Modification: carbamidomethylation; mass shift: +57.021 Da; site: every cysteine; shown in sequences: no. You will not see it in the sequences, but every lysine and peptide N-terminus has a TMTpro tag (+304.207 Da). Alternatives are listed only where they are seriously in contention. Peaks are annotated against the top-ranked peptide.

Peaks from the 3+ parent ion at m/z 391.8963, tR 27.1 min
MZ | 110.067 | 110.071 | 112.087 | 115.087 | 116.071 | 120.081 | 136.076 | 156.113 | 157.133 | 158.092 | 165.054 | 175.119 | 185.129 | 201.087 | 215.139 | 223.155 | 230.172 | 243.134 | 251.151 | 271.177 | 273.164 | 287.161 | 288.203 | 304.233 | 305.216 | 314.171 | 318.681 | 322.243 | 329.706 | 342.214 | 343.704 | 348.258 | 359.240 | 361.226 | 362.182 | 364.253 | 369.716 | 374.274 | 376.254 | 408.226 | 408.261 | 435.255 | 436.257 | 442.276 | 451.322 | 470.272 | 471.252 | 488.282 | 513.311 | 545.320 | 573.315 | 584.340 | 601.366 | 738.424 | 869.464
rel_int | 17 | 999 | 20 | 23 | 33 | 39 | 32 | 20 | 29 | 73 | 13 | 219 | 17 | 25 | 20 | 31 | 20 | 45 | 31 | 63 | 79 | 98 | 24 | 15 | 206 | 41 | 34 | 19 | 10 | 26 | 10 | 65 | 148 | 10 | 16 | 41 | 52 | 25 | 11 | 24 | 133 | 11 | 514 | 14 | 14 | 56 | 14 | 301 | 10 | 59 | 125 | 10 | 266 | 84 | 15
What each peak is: 175.12: y1 +R, 288.20: y2 +L, 359.24: y3 +A, 488.28: y4 +E, 601.37: y5 +L, 738.42: y6 +H, 369.72: y6^2+, 436.26: b1 +M, 573.32: b2 +H, 287.16: b2^2+, 343.70: b3^2+ +L, 408.23: b4^2+ +E, 158.09: y1-NH3, 271.18: y2-NH3, 342.21: y3-NH3, 470.27: y4-H2O, 471.25: y4-NH3, 584.34: y5-NH3, 408.26: a1, 545.32: a2, 157.13: AL-CO internal, 185.13: AL internal, 201.09: EA internal, 215.14: LE-CO internal, 223.16: HL-CO internal, 243.13: LE internal, 251.15: HL internal, 314.17: LEA internal, 110.07: immonium H, 112.09: immonium R-NH3, 305.22: cleaved tag
Leading candidate: MHLEALR
How sure: 0.99
Runners-up: -
Modified residues: only the fixed ones; Monoisotopic mass: 1172.6661 Da; Explained intensity: 87%; Source protein: TNF receptor-associated factor 6 (TRAF6, Q9Y4K3); Position in protein: 477-483; Organism: Homo sapiens; Measured neutral mass: 1172.667 Da; Cleavage: one end was not made by the enzyme; Order not fixed by the main ion series: none

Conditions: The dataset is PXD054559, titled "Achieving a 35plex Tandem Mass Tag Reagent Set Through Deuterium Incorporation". The sample was prepared from Homo sapiens. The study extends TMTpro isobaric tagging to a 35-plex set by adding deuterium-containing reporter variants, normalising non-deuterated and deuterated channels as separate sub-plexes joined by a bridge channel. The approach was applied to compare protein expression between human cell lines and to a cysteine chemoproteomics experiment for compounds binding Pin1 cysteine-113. Recorded for this sample: material: cells. Digestion of the proteins employed trypsin. Fragmentation = HCD.